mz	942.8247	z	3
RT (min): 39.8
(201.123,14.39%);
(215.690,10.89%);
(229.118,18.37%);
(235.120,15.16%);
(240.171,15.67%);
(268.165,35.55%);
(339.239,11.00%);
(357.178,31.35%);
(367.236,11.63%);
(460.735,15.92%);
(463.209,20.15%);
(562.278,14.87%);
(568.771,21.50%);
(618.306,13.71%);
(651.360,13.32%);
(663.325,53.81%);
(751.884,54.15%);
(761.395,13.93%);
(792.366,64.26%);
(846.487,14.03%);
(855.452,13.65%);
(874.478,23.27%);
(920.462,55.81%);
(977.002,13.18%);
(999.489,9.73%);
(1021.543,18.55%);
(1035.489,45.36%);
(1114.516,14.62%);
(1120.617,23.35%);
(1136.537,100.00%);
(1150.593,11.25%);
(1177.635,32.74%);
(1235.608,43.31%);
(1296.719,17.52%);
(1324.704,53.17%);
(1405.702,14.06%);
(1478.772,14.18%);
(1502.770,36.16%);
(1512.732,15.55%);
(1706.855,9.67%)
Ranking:
1) VEQLGPHLFVGFPGLVTDKETVC(+57.02)QR - near certain, 99%
PTMs: carbamidomethylation on C23
Precursor mass error: -0.4 ppm
Bond coverage: 19 of 24
Taxon: Echinococcus multilocularis
Residues the ladder does not order: V1-E2, L4-G5, P6-H7, C23-R25
Annotation: 1136.537 -> y9+ | 792.366 -> y6+ | 920.462 -> y7+ | 751.884 -> y13++ | 663.325 -> y5+ | 1324.704 -> b12+ | 1035.489 -> y8+ | 1235.608 -> y10+ | 1502.770 -> y13+ | 268.165 -> LGP internal | 1177.635 -> b11+ | 357.178 -> b3+ | 1120.617 -> b10+ | 874.478 -> b8+ | 568.771 -> y9++ | 463.209 -> y3+ | 1021.543 -> b9+ | 229.118 -> b2+ | 460.735 -> y7++ | 235.120 -> PH internal | 562.278 -> y4+ | 201.123 -> a2+ | 1478.772 -> b14+ | 1405.702 -> y12+ | 846.487 -> a8+ | 761.395 -> b7+ | 618.306 -> y10++ | 651.360 -> PHLFVG internal | 977.002 -> y17++ | 367.236 -> PGLV internal | 1150.593 -> y20++ | 1706.855 -> y15+

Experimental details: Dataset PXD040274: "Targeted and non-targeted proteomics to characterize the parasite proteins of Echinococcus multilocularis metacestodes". Species: Echinococcus multilocularis. The sample: material: metacestode vesicle tissue; method: nanoLC C18, Q Exactive, data-dependent label-free. Enzyme: trypsin. The fragmentation method was HCD.